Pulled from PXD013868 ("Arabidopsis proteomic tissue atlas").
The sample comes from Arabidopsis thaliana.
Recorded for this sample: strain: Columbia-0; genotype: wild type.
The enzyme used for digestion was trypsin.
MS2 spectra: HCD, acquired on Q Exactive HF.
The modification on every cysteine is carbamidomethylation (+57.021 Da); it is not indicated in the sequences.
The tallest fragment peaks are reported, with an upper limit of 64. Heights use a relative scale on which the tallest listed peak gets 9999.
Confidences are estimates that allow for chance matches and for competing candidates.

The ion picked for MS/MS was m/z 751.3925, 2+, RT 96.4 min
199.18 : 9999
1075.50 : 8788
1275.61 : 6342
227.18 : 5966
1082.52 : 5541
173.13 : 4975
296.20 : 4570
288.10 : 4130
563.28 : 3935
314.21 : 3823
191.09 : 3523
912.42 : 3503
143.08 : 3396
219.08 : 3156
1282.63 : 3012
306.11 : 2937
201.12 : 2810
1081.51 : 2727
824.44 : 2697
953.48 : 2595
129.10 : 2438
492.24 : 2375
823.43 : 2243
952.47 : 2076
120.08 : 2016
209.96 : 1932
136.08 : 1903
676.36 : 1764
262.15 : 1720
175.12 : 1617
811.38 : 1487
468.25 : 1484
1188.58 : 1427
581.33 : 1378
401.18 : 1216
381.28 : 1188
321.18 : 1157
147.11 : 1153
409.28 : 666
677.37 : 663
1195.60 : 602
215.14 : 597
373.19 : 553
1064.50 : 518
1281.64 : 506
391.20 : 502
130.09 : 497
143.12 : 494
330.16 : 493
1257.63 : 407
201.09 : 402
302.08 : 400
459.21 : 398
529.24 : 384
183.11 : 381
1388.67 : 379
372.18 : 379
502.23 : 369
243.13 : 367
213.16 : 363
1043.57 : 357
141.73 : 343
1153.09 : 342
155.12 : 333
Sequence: LLSIYTDDLFSSK - 0.99
Formula: C69H108N14O23
Calculated monoisotopic mass: 1500.7712 Da
Precursor mass error: -0.5 ppm
Bonds covered: 9 of 12
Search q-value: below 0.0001
Identified fragments:
199.18 : 9999 = a2+
1075.50 : 8788 = y9+
1275.61 : 6342 = y11+
227.18 : 5966 = b2+
1082.52 : 5541 = ?
173.13 : 4975 = int. LS-CO
296.20 : 4570 = b3-H2O+
288.10 : 4130 = ?
563.28 : 3935 = ?
314.21 : 3823 = b3+
191.09 : 3523 = ?
912.42 : 3503 = y8+
143.08 : 3396 = ?
219.08 : 3156 = ?
1282.63 : 3012 = ?
306.11 : 2937 = ?
201.12 : 2810 = int. LS
1081.51 : 2727 = ?
824.44 : 2697 = ?
953.48 : 2595 = ?
129.10 : 2438 = y1-H2O+
492.24 : 2375 = ?
823.43 : 2243 = ?
952.47 : 2076 = ?
120.08 : 2016 = immonium F
209.96 : 1932 = ?
136.08 : 1903 = immonium Y
676.36 : 1764 = ?
262.15 : 1720 = ?
175.12 : 1617 = ?
811.38 : 1487 = y7+
468.25 : 1484 = y4+
1188.58 : 1427 = y10+
581.33 : 1378 = y5+
401.18 : 1216 = ?
381.28 : 1188 = ?
321.18 : 1157 = y3+
147.11 : 1153 = y1+
409.28 : 666 = b4-H2O+
677.37 : 663 = ?
1195.60 : 602 = ?
215.14 : 597 = ?
373.19 : 553 = ?
1064.50 : 518 = ?
1281.64 : 506 = ?
391.20 : 502 = ?
130.09 : 497 = y1-NH3+
143.12 : 494 = ?
330.16 : 493 = ?
1257.63 : 407 = ?
201.09 : 402 = ?
302.08 : 400 = ?
459.21 : 398 = ?
529.24 : 384 = y9-H2O++
183.11 : 381 = int. LS-H2O
1388.67 : 379 = ?
372.18 : 379 = ?
502.23 : 369 = ?
243.13 : 367 = ?
213.16 : 363 = ?
1043.57 : 357 = ?
141.73 : 343 = ?
1153.09 : 342 = ?
155.12 : 333 = ?